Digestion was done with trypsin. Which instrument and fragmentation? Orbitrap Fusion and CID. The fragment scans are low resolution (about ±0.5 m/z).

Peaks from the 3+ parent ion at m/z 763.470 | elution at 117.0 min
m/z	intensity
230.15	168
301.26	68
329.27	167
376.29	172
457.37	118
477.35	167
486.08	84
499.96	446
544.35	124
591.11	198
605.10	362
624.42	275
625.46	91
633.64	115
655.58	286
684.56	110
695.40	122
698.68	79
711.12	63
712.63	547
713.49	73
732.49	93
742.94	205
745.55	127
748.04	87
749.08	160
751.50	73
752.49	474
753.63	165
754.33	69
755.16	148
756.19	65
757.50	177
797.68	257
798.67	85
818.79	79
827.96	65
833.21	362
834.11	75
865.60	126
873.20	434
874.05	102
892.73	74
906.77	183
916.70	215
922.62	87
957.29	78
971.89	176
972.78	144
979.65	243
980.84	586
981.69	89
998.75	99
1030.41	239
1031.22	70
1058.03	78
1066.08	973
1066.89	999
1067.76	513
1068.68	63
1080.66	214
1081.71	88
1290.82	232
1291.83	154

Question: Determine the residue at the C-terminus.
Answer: Residue: lysine (K).

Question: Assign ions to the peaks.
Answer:
y1 376.29
y2 477.35
y3 624.42
y4 695.40
y5 752.49
y6 865.60
y7 922.62
y8 979.65
y9 1080.66
y11 1290.82
y13++ 873.20
y14++ 916.70
y15++ 980.84
b1 329.27
b2 457.37
b3 544.35
b5 998.75
b5++ 499.96
b7++ 605.10
b8++ 655.58
b10++ 712.63
b12++ 797.68
b13++ 833.21
b14++ 906.77
b15++ 957.29
a1 301.26
p-H2O+++ 757.50
y3 iso1 625.46
y5 iso1 753.63
y9 iso1 1081.71
y11 iso1 1291.83

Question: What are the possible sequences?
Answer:
1. [TMT6plex]-VQSPK[TMT6plex]PITGGLGAFTK[TMT6plex], probability 99%